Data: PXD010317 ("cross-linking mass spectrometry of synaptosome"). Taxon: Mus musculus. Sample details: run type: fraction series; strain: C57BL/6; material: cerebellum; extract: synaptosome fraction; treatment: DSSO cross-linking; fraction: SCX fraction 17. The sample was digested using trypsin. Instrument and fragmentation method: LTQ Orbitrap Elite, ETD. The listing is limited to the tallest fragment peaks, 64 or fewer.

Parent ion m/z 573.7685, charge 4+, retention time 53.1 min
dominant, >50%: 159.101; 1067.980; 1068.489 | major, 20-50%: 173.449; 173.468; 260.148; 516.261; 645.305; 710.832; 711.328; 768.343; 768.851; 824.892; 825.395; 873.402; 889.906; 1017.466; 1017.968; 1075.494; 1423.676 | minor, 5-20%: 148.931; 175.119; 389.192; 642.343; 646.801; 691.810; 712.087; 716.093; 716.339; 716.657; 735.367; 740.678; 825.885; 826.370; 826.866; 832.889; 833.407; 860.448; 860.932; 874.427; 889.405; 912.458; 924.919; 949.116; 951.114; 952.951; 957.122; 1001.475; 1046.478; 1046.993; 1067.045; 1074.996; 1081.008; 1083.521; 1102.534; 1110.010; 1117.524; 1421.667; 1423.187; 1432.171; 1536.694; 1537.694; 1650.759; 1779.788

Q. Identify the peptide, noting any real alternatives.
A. GALPC[Carbamidomethyl]ELDQM[Oxidation]HPGPDRPETR
P(correct): 98%
Alternatives: none

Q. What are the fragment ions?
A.
- z1, 159.101
- y1, 175.119
- z2, 260.148
- z3, 389.192
- c5, 516.261
- z5, 642.343
- c6, 645.305
- z11(2+), 646.801
- c12(2+), 691.810
- z12(2+), 710.832
- z12(2+) iso1, 711.328
- z18(3+), 716.657
- z13(2+), 768.343
- c14(2+), 768.851
- z14(2+), 824.892
- z14(2+) iso1, 825.395
- c15(2+), 826.370
- c15(2+) iso1, 826.866
- c8, 873.402
- z15(2+), 889.405
- z15(2+) iso1, 889.906
- z8+H, 912.458
- c17(2+), 952.951
- c9, 1001.475
- c18(2+), 1017.466
- c18(2+) iso1, 1017.968
- c19(2+), 1067.980
- c19(2+) iso1, 1068.489
- z19(2+), 1110.010
- z12+H, 1421.667
- c14, 1536.694
- c14 iso1, 1537.694